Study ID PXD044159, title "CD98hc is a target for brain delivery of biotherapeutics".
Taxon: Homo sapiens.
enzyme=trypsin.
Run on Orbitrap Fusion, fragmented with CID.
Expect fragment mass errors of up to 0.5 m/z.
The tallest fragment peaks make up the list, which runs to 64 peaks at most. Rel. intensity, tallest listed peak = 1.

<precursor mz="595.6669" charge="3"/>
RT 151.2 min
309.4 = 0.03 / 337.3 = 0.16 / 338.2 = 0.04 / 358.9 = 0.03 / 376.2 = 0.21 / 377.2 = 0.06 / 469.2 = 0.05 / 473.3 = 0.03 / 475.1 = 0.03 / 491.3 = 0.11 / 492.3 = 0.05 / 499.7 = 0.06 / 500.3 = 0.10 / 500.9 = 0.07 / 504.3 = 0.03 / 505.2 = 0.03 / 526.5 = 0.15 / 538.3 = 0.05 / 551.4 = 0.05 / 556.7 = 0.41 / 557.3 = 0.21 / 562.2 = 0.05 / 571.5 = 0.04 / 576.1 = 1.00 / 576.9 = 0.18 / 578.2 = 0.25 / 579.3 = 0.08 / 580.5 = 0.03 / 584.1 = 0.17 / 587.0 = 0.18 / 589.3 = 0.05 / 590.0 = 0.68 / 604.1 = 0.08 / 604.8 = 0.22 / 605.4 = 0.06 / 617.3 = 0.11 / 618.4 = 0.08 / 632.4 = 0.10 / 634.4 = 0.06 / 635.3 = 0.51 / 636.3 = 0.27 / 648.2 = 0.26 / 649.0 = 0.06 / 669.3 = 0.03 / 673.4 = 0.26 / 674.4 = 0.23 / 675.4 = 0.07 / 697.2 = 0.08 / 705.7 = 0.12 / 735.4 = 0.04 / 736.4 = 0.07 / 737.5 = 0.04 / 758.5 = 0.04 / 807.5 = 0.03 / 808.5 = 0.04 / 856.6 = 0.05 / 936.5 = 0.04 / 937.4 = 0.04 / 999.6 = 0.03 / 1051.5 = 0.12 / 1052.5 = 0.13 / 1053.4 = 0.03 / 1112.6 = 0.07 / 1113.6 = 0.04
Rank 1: [TMT6plex]-LVFFAEDVGSN[Deamidated]K[TMT6plex]
ID confidence: 98%
Mass error: +1.5 ppm
Matched intensity: 46%
Bonds covered: 9 of 11
Source protein: Amyloid-beta precursor protein (APP, P05067)
Location: 688-699
Organism: Homo sapiens
Neutral mass: 1783.979 Da
Labelled peaks: y1 376.2, y1+i 377.2, y2 491.3, b7^2 526.5, b8^2 576.1, y3 578.2, y3+i 579.3, b3 589.3, b9^2 604.8, y4-18 617.3, y4 635.3, y4+i 636.3, b10^2 648.2, b11^2 705.7, b4 736.4, b4+i 737.5, b5 807.5, b6 936.5, b7 1051.5